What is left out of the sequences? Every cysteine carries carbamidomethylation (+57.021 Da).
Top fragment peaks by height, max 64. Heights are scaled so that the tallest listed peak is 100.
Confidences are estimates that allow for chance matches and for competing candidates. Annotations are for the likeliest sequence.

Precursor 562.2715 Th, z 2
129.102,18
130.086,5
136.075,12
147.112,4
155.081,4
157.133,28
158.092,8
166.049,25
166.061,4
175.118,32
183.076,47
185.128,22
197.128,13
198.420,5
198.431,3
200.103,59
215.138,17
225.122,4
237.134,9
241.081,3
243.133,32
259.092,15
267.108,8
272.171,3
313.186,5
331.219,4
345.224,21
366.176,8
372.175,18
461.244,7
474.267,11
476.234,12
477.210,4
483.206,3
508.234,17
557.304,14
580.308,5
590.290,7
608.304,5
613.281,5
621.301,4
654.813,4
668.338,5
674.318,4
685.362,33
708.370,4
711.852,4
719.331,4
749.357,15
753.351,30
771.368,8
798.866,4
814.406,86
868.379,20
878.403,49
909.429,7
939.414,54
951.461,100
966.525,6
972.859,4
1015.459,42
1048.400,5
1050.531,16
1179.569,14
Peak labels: {"y1 +R": 175.12, "y4 +TAN": 461.24, "y5 +E": 590.29, "y6 +Y": 753.35, "y7 +D": 868.38, "y8 +A": 939.41, "b2 +AL": 185.13, "y1-NH3": 158.09, "a2": 157.13, "immonium Y": 136.08}
Putative peptide: ALADYETANR
Chance of being right: 99%
Lower-ranked matches: nothing close
PTMs: none; Monoisotopic mass: 1122.5306 Da; Share of listed intensity explained: 21%; Bond coverage: 6 of 9; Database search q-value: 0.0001; Observed mass: 1122.528 Da; Residues the ladder does not order: A1-L2, T7-N9
Likely interfering peptide: AQLEEVHEQM[Oxidation]EGLR, 3+, precursor 562.27. Ions: b2 200.10, b3 313.19, y3 345.22, y4 474.27, y5 621.30, y6 749.36, y7 878.40, y8 1015.46

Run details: Species: Schistosoma mansoni. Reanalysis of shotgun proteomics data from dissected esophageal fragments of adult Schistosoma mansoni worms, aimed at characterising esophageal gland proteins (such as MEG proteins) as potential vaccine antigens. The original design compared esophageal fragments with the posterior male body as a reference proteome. The sample: material: esophageal fragment of adult worm; time: adult, 45 days after mouse infection. Proteins were digested with trypsin. MS instrument: Q Exactive HF.